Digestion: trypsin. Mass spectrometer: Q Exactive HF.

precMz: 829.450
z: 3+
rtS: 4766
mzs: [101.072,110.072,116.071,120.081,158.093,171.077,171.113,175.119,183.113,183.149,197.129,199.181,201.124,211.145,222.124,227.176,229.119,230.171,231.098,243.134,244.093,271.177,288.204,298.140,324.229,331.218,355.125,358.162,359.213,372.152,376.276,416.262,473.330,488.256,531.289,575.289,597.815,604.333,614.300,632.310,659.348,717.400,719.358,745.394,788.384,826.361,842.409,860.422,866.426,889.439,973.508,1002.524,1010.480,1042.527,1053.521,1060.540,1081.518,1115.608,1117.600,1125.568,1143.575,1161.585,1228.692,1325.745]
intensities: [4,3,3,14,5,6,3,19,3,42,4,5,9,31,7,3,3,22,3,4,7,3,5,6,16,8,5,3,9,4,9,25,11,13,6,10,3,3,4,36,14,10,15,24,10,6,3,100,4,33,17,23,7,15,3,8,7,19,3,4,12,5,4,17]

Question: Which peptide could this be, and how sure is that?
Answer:
- (tmt)-EESGLDLSTPILITEQDQIR 0.99

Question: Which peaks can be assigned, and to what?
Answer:
* 175.119 = y1
* 288.204 = y2
* 416.262 = y3
* 531.289 = y4
* 659.348 = y5
* 788.384 = y6
* 889.439 = y7
* 1002.524 = y8
* 1115.608 = y9
* 1228.692 = y10
* 1325.745 = y11
* 359.213 = b1
* 488.256 = b2
* 575.289 = b3
* 632.310 = b4
* 745.394 = b5
* 860.422 = b6
* 973.508 = b7
* 1060.540 = b8
* 1161.585 = b9
* 158.093 = y1-NH3
* 271.177 = y2-NH3
* 614.300 = b4-H2O
* 842.409 = b6-H2O
* 1042.527 = b8-H2O
* 1143.575 = b9-H2O
* 331.218 = a1
* 717.400 = a5
* 171.113 = int GL
* 183.113 = int LS-H2O
* 183.149 = int PI-CO
* 199.181 = int IL-CO
* 201.124 = int LS
* 211.145 = int PI
* 227.176 = int IL
* 229.119 = int LD
* 231.098 = int TE
* 244.093 = int QD
* 324.229 = int PIL
* 372.152 = int QDQ
* 101.072 = immonium Q
* 230.171 = intact tag

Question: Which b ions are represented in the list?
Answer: b1, b2, b3, b4, b5, b6, b7, b8 and b9.